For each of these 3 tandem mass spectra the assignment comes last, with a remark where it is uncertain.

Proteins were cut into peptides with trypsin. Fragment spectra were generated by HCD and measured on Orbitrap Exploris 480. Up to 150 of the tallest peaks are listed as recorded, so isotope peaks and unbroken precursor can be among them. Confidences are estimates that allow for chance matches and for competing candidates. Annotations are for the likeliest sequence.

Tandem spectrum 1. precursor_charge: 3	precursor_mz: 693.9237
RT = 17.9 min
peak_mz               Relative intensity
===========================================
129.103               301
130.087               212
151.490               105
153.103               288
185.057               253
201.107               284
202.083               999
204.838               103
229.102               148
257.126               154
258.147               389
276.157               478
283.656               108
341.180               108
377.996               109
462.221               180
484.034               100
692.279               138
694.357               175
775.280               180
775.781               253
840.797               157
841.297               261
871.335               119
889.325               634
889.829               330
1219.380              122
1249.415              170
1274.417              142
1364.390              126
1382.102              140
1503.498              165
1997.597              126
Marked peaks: 276.16 -> y2 +EK; 462.22 -> y4 +AD; 692.28 -> y6 +DD; 1249.42 -> y11; 775.28 -> y14++ +GDK; 840.80 -> y15++ +M; 889.33 -> y16++ +P; 202.08 -> b2 +SN; 129.10 -> y1-H2O; 130.09 -> y1-NH3; 258.15 -> y2-H2O; 185.06 -> b2-NH3; 201.11 -> internal-PM-CO; 229.10 -> internal-PM; 775.78 -> y14++ isotope; 841.30 -> y15++ isotope; 889.83 -> y16++ isotope
Suggested sequence: SNTPMGDKD(-h2o)DDDDDDADEK [15%]; or SNTPMGDKDD(-h2o)DDDDDADEK [15%]; or SNTPMGDKDDD(-h2o)DDDDADEK [15%]; or SNTPMGDKDDDD(-h2o)DDDADEK [15%]
Too few site-determining ions to place the modification firmly.

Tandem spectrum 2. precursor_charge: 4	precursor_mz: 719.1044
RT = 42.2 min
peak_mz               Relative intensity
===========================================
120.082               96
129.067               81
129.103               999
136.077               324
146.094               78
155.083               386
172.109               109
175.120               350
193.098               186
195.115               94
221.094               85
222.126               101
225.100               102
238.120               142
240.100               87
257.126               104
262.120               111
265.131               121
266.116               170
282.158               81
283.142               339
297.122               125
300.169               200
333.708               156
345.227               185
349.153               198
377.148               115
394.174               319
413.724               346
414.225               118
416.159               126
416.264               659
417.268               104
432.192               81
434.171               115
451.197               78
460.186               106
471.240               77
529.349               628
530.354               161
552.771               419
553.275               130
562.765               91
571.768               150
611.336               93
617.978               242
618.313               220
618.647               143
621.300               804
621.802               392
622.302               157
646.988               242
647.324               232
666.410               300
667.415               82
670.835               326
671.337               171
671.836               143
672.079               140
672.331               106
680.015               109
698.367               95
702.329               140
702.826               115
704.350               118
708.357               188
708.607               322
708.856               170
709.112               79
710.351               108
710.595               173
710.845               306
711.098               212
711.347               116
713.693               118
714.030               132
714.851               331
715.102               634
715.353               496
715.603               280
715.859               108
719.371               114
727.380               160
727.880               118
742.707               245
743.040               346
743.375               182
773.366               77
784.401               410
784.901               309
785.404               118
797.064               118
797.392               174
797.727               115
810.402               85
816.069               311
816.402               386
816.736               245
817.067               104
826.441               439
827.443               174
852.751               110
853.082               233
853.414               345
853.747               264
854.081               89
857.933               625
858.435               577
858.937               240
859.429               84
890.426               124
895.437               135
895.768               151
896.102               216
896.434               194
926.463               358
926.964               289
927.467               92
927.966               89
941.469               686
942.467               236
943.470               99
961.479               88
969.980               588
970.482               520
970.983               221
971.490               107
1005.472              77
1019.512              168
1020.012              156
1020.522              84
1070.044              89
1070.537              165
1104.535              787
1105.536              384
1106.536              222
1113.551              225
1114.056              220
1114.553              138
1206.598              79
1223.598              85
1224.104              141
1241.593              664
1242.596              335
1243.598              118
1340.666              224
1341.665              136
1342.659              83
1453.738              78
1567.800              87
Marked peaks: 175.12 -> y1 +R; 345.23 -> y3 +AV; 416.26 -> y4 +A; 529.35 -> y5 +L; 666.41 -> y6 +H; 333.71 -> y6++; 826.44 -> y7 +C(cam); 413.72 -> y7++; 941.47 -> y8 +D; 471.24 -> y8++; 1104.54 -> y9 +Y; 552.77 -> y9++; 1241.59 -> y10 +H; 621.30 -> y10++; 1340.67 -> y11 +V; 670.84 -> y11++; 1453.74 -> y12 +I; 727.38 -> y12++; 1567.80 -> y13 +N; 784.40 -> y13++; 857.93 -> y14++ +F; 926.46 -> y15++ +H; 617.98 -> y15+++; 969.98 -> y16++ +S; 646.99 -> y16+++; 1019.51 -> y17++ +V; 680.02 -> y17+++; 1070.04 -> y18++ +T; 713.69 -> y18+++; 1113.55 -> y19++ +S; 742.71 -> y19+++; 797.06 -> y20+++ +Y; 1223.60 -> y21++ +G; 816.07 -> y21+++; 172.11 -> b1 +(carb)-K; 300.17 -> b2 +Q; 710.85 -> b12++; 282.16 -> b2-H2O; 283.14 -> b2-NH3; 1005.47 -> b9-NH3; 571.77 -> b10-NH3++; 702.33 -> b12-NH3++; 714.85 -> precursor-NH3++++; 193.10 -> internal-GY-CO; 221.09 -> internal-GY; 225.10 -> internal-SH; 257.13 -> internal-QQ; 262.12 -> internal-FN; 349.15 -> internal-QGY; 416.16 -> internal-HYD; 120.08 -> imm F; 136.08 -> imm Y; 414.23 -> y7++ isotope; 417.27 -> y4 isotope; 530.35 -> y5 isotope; 553.28 -> y9++ isotope; 618.31 -> y15+++ isotope; 618.65 -> y15+++ 2nd isotope; 621.80 -> y10++ isotope; 622.30 -> y10++ 2nd isotope; 647.32 -> y16+++ isotope; 667.42 -> y6 isotope; 671.34 -> y11++ isotope; 671.84 -> y11++ 2nd isotope; 702.83 -> b12-NH3++ isotope; 711.35 -> b12++ isotope; 714.03 -> y18+++ isotope; 715.10 -> precursor-NH3++++ isotope; 715.35 -> precursor-NH3++++ 2nd isotope; 715.60 -> precursor-NH3++++ 3rd isotope; 727.88 -> y12++ isotope; 743.04 -> y19+++ isotope; 743.38 -> y19+++ 2nd isotope; 784.90 -> y13++ isotope; 785.40 -> y13++ 2nd isotope; 797.39 -> y20+++ isotope; 797.73 -> y20+++ 2nd isotope; 816.40 -> y21+++ isotope; 816.74 -> y21+++ 2nd isotope; 817.07 -> y21+++ 3rd isotope; 827.44 -> y7 isotope; 858.44 -> y14++ isotope; 858.94 -> y14++ 2nd isotope; 926.96 -> y15++ isotope; 927.47 -> y15++ 2nd isotope; 927.97 -> y15++ 3rd isotope; 942.47 -> y8 isotope; 943.47 -> y8 2nd isotope; 970.48 -> y16++ isotope; 970.98 -> y16++ 2nd isotope; 971.49 -> y16++ 3rd isotope; 1020.01 -> y17++ isotope; 1020.52 -> y17++ 2nd isotope; 1070.54 -> y18++ isotope; 1105.54 -> y9 isotope; 1106.54 -> y9 2nd isotope; 1114.06 -> y19++ isotope; 1114.55 -> y19++ 2nd isotope; 1224.10 -> y21++ isotope; 1242.60 -> y10 isotope; 1243.60 -> y10 2nd isotope; 1341.67 -> y11 isotope; 1342.66 -> y11 2nd isotope
Suggested sequence: (carb)-KQQGYSTVSHFNIVHYDC(cam)HLAAVR [70%]; or K(carb)QQGYSTVSHFNIVHYDC(cam)HLAAVR [5%]
Too few site-determining ions to place the modification firmly.

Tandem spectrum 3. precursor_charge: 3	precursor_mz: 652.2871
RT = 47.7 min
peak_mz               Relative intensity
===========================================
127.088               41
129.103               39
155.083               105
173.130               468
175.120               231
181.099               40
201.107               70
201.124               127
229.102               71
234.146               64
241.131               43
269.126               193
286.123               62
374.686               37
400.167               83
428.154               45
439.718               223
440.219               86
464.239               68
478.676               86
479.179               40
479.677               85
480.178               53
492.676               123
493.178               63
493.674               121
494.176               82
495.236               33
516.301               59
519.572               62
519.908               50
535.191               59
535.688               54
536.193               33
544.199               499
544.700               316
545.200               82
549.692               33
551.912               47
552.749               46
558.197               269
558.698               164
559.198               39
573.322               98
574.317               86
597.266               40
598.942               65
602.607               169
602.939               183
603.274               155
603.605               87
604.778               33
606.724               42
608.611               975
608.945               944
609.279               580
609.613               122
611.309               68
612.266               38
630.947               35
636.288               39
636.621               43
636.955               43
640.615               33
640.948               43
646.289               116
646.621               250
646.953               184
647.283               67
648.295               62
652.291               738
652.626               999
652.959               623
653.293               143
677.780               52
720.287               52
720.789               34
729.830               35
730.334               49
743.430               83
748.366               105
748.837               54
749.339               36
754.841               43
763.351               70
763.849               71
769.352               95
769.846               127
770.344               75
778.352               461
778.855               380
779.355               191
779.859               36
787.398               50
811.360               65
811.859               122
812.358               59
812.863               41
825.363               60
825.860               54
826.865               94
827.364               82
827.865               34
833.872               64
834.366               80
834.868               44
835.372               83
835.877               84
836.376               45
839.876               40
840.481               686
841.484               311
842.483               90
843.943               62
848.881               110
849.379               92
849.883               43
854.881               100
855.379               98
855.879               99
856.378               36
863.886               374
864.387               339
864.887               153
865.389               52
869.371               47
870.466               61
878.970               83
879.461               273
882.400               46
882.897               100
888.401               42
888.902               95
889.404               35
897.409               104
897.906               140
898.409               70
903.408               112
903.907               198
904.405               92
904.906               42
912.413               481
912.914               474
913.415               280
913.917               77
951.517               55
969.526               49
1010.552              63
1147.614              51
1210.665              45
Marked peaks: 175.12 -> y1 +R; 516.30 -> y4 +PLM; 573.32 -> y5 +G; 743.43 -> y7 +GI; 840.48 -> y8 +P; 604.78 -> y11++ +SNE(ca); 648.30 -> y12++ +S; 729.83 -> y13++ +Y; 778.35 -> y14++ +P; 835.37 -> y15++ +N; 863.89 -> y16++ +G; 912.41 -> y17++ +P; 608.61 -> y17+++; 229.10 -> b2 +MP; 286.12 -> b3 +G; 400.17 -> b4 +N; 495.24 -> y9-H2O++; 552.75 -> y10-NH3++; 769.35 -> y14-H2O++; 769.85 -> y14-NH3++; 826.87 -> y15-NH3++; 854.88 -> y16-H2O++; 903.41 -> y17-H2O++; 903.91 -> y17-NH3++; 201.11 -> a2; 646.29 -> precursor-H2O+++; 646.62 -> precursor-NH3+++; 652.29 -> precursor+++; 269.13 -> internal-PGN; 608.95 -> y17+++ isotope; 609.28 -> y17+++ 2nd isotope; 609.61 -> y17+++ 3rd isotope; 646.95 -> precursor-NH3+++ isotope; 647.28 -> precursor-NH3+++ 2nd isotope; 652.63 -> precursor+++ isotope; 652.96 -> precursor+++ 2nd isotope; 653.29 -> precursor+++ 3rd isotope; 730.33 -> y13++ isotope; 770.34 -> y14-NH3++ isotope; 778.86 -> y14++ isotope; 779.36 -> y14++ 2nd isotope; 779.86 -> y14++ 3rd isotope; 827.36 -> y15-NH3++ isotope; 827.87 -> y15-NH3++ 2nd isotope; 835.88 -> y15++ isotope; 836.38 -> y15++ 2nd isotope; 841.48 -> y8 isotope; 842.48 -> y8 2nd isotope; 855.38 -> y16-H2O++ isotope; 855.88 -> y16-H2O++ 2nd isotope; 856.38 -> y16-H2O++ 3rd isotope; 864.39 -> y16++ isotope; 864.89 -> y16++ 2nd isotope; 865.39 -> y16++ 3rd isotope; 904.41 -> y17-NH3++ isotope; 904.91 -> y17-NH3++ 2nd isotope; 912.91 -> y17++ isotope; 913.42 -> y17++ 2nd isotope; 913.92 -> y17++ 3rd isotope
Suggested sequence: MPGNPYSSNEPGIGPLMR with a calcium ion in place of two protons (+37.947 Da); the site is not settled [90%]